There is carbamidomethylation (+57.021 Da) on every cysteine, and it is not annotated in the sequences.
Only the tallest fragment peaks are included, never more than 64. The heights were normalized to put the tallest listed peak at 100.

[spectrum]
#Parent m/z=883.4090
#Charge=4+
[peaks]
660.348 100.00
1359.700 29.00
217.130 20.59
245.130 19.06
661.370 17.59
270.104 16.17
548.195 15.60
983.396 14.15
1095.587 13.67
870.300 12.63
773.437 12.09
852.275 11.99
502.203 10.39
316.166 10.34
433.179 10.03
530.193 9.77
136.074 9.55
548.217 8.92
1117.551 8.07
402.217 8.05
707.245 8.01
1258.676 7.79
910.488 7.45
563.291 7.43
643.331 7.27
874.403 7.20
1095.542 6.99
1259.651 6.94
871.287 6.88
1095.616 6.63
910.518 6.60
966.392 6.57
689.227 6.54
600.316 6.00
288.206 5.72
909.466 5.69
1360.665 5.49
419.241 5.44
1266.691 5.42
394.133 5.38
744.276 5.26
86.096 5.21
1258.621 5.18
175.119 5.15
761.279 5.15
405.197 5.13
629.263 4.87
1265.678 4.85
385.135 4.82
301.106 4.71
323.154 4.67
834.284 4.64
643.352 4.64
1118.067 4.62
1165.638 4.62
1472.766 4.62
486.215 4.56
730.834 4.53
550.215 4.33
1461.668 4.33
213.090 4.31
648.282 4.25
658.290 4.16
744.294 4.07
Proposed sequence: DGSCSAEYIPFAPGDYDVNITYGGAHIPGSPFR - probable, 90%
Theoretical neutral mass: 3529.5885 Da; Mass error: +5.2 ppm; Bond coverage: 12 of 32; Protein: Filamin-B (FLNB, O75369); Precursor neutral mass: 3529.607 Da
Peak assignments: 86.096 [imm. L/I]; 136.074 [imm. Y]; 175.119 [y1]; 245.130 [y4-NH3++]; 316.166 [internal-PFA]; 402.217 [y3-NH3]; 419.241 [y3]; 563.291 [y5]; 643.331 [y6-NH3]; 660.348 [y6]; 689.227 [b7-H2O]; 773.437 [y7]; 852.275 [b8-H2O]; 870.300 [b8]; 910.488 [y8]; 983.396 [b9]; 1095.587 [y11]; 1258.621 [y12]; 1359.700 [y13]; 1472.766 [y14]

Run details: Species: Homo sapiens. For digestion, trypsin was used. Instrument of acquisition: TripleTOF 5600.